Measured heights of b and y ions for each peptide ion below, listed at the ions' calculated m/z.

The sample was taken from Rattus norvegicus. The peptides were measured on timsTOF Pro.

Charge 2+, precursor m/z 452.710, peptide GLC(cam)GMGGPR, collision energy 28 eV
• 272.17   11 = y2
• 329.19   6 = y3
• 331.14   12 = b3
• 386.21   23 = y4
• 388.16   5 = b4
• 517.26   19 = y5
• 519.21   5 = b5
• 574.28   100 = y6
• 633.25   11 = b7
• 734.31   98 = y7

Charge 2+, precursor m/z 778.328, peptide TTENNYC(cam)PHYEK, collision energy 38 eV
• 576.28   63 = y4
• 673.33   100 = y5
• 723.29   84 = b6
• 833.36   36 = y6
• 883.33   33 = b7
• 996.42   27 = y7
• 1110.47   61 = y8
• 1224.51   82 = y9

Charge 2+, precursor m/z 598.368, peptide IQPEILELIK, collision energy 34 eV
• 502.32   65 = y4
• 615.41   83 = y5
• 728.49   38 = y6
• 857.53   80 = y7
• 954.59   100 = y8

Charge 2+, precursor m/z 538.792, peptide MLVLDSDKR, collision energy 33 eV
• 245.13   36 = b2
• 303.21   21 = y2
• 344.20   19 = b3
• 505.27   63 = y4
• 620.30   39 = y5
• 733.38   68 = y6
• 774.37   3 = b7
• 832.45   100 = y7
• 945.54   23 = y8